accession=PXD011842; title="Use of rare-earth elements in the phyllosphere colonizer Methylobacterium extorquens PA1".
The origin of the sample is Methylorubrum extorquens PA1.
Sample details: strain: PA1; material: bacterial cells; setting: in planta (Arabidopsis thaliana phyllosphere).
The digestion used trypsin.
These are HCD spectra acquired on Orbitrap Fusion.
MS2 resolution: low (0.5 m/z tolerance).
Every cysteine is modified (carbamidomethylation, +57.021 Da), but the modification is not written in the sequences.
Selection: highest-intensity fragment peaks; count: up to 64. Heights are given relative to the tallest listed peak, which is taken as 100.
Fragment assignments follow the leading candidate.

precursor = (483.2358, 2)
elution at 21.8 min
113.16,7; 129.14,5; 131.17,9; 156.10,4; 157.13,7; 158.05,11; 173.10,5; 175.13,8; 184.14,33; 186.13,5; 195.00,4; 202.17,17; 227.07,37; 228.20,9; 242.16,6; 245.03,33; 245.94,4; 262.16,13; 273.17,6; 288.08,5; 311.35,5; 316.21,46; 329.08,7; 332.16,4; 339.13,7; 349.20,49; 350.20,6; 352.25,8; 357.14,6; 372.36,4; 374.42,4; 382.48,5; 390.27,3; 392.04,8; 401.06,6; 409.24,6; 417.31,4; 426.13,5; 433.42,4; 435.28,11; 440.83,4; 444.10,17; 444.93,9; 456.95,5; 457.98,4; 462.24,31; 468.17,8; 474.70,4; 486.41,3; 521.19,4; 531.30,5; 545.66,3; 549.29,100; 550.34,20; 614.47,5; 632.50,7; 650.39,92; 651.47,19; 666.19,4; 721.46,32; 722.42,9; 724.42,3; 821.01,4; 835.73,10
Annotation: [(131.17, "b1+"), (157.13, "y1-H2O+"), (158.05, "y1-NH3+"), (175.13, "y1+"), (227.07, "b2-H2O+"), (245.03, "b2+"), (262.16, "y2+"), (288.08, "a3+"), (316.21, "b3+"), (332.16, "y3-NH3+"), (349.20, "y3+"), (350.20, "y3+ 13C"), (352.25, "y7-H2O++"), (417.31, "b4+"), (462.24, "y4+"), (531.30, "y5-H2O+"), (549.29, "y5+"), (550.34, "y5+ 13C"), (650.39, "y6+"), (651.47, "y6+ 13C"), (721.46, "y7+"), (722.42, "y7+ 13C")]
First choice: (+43.01)-SNATSISSR
Confidence: 90%
Elemental formula: C36H64N14O17
Theoretical neutral mass: 964.4574 Da
Error: -0.4 ppm
Precursor neutral mass: 964.457 Da
Residues whose order the peaks leave open: none